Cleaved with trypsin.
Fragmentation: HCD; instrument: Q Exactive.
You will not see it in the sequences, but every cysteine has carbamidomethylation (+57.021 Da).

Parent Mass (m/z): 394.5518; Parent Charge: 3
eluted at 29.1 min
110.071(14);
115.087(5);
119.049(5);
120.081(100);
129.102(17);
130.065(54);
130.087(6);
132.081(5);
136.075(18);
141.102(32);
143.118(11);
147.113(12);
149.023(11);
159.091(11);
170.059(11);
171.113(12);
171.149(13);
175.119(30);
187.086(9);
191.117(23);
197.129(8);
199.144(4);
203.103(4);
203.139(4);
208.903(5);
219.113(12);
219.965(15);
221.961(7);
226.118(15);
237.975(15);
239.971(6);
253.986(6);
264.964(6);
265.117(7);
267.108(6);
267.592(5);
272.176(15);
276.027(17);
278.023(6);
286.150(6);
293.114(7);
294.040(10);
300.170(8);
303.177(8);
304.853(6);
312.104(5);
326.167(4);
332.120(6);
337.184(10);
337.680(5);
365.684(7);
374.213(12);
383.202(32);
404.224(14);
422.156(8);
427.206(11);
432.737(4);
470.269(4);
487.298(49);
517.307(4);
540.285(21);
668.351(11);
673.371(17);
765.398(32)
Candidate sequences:
- FAVVPQIHDR - 99%
Elemental formula: C54H84N16O14; Precursor error: -1.5 ppm; Matched intensity: 35%; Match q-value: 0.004; Observed mass: 1180.634 Da; Termini: one end was not made by the enzyme
Labelled peaks:
175.119	y1 +R
427.206	y3 +HD
540.285	y4 +I
668.351	y5 +Q
765.398	y6 +P
383.202	y6^2+
432.737	y7^2+ +V
219.113	b2 +FA
326.167	y5-NH3^2+
300.170	b3-H2O
191.117	a2
110.071	Imm-H
120.081	Imm-F